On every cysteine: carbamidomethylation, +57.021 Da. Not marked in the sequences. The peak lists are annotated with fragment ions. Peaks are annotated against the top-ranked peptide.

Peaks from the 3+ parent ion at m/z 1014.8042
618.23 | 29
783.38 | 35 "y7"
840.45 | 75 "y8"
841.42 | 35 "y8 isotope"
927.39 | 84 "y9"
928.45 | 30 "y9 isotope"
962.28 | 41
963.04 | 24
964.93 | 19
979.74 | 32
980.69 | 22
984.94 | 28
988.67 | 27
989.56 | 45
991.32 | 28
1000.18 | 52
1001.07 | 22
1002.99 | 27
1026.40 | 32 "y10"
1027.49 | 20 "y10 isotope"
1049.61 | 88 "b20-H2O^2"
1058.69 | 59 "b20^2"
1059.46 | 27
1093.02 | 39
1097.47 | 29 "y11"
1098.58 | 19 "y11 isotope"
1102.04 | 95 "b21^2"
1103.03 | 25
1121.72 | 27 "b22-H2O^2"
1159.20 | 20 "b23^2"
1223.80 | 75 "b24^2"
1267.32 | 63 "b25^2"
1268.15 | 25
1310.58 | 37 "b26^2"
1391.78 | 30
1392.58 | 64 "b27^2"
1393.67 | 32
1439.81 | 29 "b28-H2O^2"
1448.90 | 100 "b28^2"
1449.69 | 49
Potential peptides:
  TVEVEDGIHNSSAEGFSWAVSGGESSYLK	0.90
Modified residues: none | Theoretical neutral mass: 3041.3890 Da | Precursor error: +0.6 ppm | Share of listed intensity explained: 62% | Bonds covered: 11 of 28 | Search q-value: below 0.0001 | Precursor neutral mass: 3041.391 Da | Order not shown by the fragments: T1-W18

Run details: This one is from Eubacterium limosum. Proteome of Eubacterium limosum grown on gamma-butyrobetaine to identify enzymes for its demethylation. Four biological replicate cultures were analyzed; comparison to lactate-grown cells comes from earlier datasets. Sample details: strain: ATCC 8486; genome: CP019962.1; material: cells; treatment: gamma-butyrobetaine as growth substrate; dose: 50 mM; medium: defined anaerobic low salt medium. The proteins had been digested by trypsin. The instrument used was Orbitrap Fusion. Fragment m/z values are accurate only to about 0.5.